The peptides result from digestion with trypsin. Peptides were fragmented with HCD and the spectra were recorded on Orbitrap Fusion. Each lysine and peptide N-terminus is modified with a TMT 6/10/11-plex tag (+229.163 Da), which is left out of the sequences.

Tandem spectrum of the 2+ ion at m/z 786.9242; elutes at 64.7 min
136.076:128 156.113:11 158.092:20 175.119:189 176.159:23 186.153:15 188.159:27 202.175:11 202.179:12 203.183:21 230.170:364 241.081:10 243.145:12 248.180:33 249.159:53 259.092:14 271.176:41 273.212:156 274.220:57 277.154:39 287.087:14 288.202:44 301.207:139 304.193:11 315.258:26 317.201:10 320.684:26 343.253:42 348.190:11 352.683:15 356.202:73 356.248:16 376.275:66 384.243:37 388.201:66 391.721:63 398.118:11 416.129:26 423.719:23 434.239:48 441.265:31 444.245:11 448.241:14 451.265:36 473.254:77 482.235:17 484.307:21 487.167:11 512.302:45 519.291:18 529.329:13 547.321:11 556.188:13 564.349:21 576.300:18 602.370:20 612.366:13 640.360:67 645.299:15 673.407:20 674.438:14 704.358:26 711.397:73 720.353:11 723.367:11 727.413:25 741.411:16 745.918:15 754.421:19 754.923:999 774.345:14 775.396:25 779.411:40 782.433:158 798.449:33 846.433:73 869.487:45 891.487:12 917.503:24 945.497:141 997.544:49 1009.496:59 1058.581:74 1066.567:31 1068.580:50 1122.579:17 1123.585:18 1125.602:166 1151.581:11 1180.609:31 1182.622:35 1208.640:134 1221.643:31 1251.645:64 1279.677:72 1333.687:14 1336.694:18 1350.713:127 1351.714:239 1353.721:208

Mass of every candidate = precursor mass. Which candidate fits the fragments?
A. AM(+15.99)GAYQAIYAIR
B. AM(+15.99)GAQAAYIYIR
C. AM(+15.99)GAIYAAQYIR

Final answer: B, AM(+15.99)GAQAAYIYIR.

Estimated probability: 99%
Ions assigned: 754.923 (precursor-CH4SO++), 230.170 (intact tag), 175.119 (y1+), 1125.602 (y10+), 782.433 (b7-CH4SO+), 273.212 (a1+), 945.497 (b8-CH4SO+), 301.207 (b1+), 1208.640 (y11-CH4SO+), 136.076 (imm. Y), 1058.581 (b9-CH4SO+), 846.433 (b7+), 711.397 (b6-CH4SO+), 640.360 (b5-CH4SO+), 1009.496 (b8+), 1068.580 (y9+), 997.544 (y8+), 434.239 (y3-NH3+), 512.302 (b4-CH4SO+), 869.487 (y7+), 288.202 (y2+), 271.176 (y2-NH3+), 384.243 (b2-CH4SO+), 451.265 (y3+), 798.449 (y6+), 1221.643 (b10-CH4SO+), 441.265 (b3-CH4SO+), 704.358 (b5+), 775.396 (b6+), 727.413 (y5+), 564.349 (y4+), 158.092 (y1-NH3+), 1123.585 (b9+ M+1), 576.300 (b4+), 1122.579 (b9+), 448.241 (b2+), 547.321 (y4-NH3+), 348.190 (int. AYI)